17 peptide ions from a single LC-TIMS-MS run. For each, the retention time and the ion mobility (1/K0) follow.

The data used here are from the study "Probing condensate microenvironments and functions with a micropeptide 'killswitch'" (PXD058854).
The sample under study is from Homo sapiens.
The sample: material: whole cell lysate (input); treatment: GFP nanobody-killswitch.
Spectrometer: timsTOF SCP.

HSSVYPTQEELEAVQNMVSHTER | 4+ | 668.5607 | 44.0 min | 0.922
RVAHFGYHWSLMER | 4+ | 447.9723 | 30.8 min | 0.795
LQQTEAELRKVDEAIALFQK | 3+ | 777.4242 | 46.5 min | 0.971
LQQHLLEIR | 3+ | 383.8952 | 28.1 min | 0.736
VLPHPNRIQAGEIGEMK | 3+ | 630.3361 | 26.9 min | 0.867
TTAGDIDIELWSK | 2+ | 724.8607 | 43.1 min | 0.994
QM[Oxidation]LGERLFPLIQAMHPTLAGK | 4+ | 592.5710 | 49.6 min | 0.893
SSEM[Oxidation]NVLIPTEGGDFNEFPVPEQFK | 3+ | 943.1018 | 52.8 min | 1.008
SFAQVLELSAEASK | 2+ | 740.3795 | 44.8 min | 1.005
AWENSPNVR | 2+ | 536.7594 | 17.5 min | 0.839
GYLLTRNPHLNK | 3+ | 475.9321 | 20.2 min | 0.765
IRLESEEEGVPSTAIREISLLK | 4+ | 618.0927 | 45.1 min | 0.864
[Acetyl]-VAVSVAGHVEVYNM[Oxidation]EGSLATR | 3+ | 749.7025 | 36.1 min | 0.971
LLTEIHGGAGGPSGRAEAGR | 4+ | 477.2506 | 18.2 min | 0.840
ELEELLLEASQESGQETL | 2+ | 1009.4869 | 54.9 min | 1.174
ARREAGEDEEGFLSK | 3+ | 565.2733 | 17.3 min | 0.820
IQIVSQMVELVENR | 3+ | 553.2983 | 55.7 min | 0.803